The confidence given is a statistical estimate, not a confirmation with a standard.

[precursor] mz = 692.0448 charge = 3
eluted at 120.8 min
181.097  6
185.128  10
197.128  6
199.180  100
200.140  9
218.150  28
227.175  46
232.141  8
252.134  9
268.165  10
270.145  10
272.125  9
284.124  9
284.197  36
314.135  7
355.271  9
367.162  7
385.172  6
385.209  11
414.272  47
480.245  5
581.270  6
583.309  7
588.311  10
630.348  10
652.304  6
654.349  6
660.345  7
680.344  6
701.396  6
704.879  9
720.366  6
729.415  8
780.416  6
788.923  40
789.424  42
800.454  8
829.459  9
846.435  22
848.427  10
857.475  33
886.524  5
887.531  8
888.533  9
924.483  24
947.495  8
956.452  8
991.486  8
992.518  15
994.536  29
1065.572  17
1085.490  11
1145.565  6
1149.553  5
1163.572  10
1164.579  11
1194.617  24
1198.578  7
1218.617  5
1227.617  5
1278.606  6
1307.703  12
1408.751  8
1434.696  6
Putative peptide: LLGVDPATIEAHGAVSEPVAK, probability 99%
Chemical formula: C92H152N24O30 | Monoisotopic mass: 2073.1106 Da | Matched intensity: 73% | Backbone bonds with an ion: 15 of 20 | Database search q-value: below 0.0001 | Protein: CinA-like protein (CT2029, Q8KAX2) | Position in protein: 317-337 | Protein's organism: Chlorobaculum tepidum | Precursor neutral mass: 2073.113 Da | Order not shown by the fragments: P6-A7, S16-E17, P18-V19, A20-K21
Fragment ions: 218.150 [y2], 414.272 [y4], 630.348 [y6], 729.415 [y7], 800.454 [y8], 857.475 [y9], 994.536 [y10], 1065.572 [y11], 1194.617 [y12], 1307.703 [y13], 654.349 [y13^2+], 1408.751 [y14], 704.879 [y14^2+], 788.923 [y16^2+], 846.435 [y17^2+], 924.483 [y19^2+], 227.175 [b2], 284.197 [b3], 200.140 [y2-H2O], 780.416 [y16-NH3^2+], 199.180 [a2], 197.128 [internal PV], 252.134 [internal PAT-H2O], 268.165 [internal PVA], 270.145 [internal PAT], 272.125 [internal GVD], 284.124 [internal DPA], 314.135 [internal SEP], 385.172 [internal DPAT], 385.209 [internal LGVD], 583.309 [internal PATIEA], 789.424 [y16^2+ iso1]

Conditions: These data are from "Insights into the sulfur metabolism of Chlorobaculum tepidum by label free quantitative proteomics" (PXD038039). Sample from Chlorobaculum tepidum TLS. Sample conditions: material: whole cell lysate; time: 20 hours post incubation. Enzyme: trypsin. Fragmentation technique: HCD.